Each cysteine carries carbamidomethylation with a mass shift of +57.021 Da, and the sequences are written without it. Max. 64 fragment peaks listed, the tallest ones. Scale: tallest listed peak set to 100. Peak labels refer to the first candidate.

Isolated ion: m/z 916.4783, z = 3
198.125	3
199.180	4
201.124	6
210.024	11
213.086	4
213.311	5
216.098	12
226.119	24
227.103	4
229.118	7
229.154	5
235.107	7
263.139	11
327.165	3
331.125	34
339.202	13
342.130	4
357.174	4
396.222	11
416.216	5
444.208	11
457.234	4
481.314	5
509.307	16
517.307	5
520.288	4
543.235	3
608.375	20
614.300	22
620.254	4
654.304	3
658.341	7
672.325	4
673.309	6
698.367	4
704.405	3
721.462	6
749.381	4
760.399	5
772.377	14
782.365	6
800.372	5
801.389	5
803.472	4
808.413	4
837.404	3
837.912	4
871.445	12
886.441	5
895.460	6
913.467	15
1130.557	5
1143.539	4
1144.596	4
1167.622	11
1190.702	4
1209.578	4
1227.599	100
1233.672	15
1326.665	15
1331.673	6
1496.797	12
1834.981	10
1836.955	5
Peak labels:
m/z 673.309: y7
m/z 772.377: y8 +V
m/z 871.445: y9 +V
m/z 1130.557: y11 +CV
m/z 1227.599: y12 +P
m/z 614.300: y12++
m/z 1326.665: y13 +V
m/z 1496.797: y15 +GL
m/z 1834.981: y18 +PQL
m/z 216.098: b2 +SQ
m/z 331.125: b3 +D
m/z 444.208: b4 +L
m/z 800.372: b7 +QDL
m/z 913.467: b8 +L
m/z 1209.578: y12-H2O
m/z 782.365: b7-H2O
m/z 895.460: b8-H2O
m/z 416.216: a4
m/z 198.125: PQ-CO internal
m/z 201.124: DL-CO internal
m/z 226.119: PQ internal
m/z 229.118: DL internal
m/z 339.202: LPQ internal
m/z 357.174: QDL internal
m/z 396.222: PQLG internal
m/z 509.307: PQLGL internal
m/z 608.375: PQLGLV internal
Peptide call: SQDLQDLLPQLGLVPCVVVGHSMGGK (fairly confident, 90%)
Chemical formula: C119H199N33O37S2
Share of listed intensity explained: 67%
Protein match: sn-1-specific diacylglycerol lipase ABHD11 (ABHD11, Q8NFV4)
Observed mass: 2746.413 Da

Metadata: The sample comes from Homo sapiens. Fragmented by HCD.